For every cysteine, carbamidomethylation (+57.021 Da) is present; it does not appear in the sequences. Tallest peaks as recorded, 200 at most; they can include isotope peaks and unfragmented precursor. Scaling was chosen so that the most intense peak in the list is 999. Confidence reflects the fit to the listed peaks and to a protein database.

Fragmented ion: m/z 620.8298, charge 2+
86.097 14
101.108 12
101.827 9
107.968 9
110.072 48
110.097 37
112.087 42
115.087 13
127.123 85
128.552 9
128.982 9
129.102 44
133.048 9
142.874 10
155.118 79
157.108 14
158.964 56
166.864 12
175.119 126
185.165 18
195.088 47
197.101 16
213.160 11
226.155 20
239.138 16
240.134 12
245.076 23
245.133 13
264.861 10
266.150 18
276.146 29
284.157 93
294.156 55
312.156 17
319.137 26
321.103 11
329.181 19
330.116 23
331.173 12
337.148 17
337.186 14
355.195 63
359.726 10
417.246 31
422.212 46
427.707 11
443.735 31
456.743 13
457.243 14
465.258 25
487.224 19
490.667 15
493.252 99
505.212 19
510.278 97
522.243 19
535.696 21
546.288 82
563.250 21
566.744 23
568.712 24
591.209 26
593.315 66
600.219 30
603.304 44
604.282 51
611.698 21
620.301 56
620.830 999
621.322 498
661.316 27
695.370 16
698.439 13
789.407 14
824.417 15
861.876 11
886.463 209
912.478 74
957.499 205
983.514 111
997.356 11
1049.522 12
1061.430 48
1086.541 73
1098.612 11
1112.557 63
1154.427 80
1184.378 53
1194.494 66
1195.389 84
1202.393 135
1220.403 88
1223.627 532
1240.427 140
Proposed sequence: [+26.0157]-KEAPKDEIER [likely, 75%]
What each peak is: 175.119 y1, 417.246 y3, 546.288 y4, 661.316 y5, 789.407 y6, 886.463 y7, 443.735 y7²⁺, 957.499 y8, 1086.541 y9, 155.118 b1, 284.157 b2, 355.195 b3, 695.370 b6, 824.417 b7, 157.108 y1-H2O, 266.150 b2-H2O, 337.186 b3-H2O, 1049.522 b9-NH3, 127.123 a1, 620.830 p²⁺, 86.097 imm. L/I, 101.108 imm. K, 112.087 imm. R-NH3, 621.322 p²⁺ iso1

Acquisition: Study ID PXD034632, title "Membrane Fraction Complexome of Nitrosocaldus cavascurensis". Sample species: Candidatus Nitrosocaldus cavascurensis. Sample conditions: material: cell membrane fraction; medium: freshwater medium with 1 mM ammonium chloride and 1 mM pyruvate; setting: bioreactor batch culture at 68 °C, pH 7.0; extract: n-dodecyl-beta-D-maltoside solubilized membrane proteins, blue-native PAGE gel bands. The digest was prepared with trypsin. What were the spectra measured on? Q Exactive HF. Note that fragments of known charge are reported as if singly charged.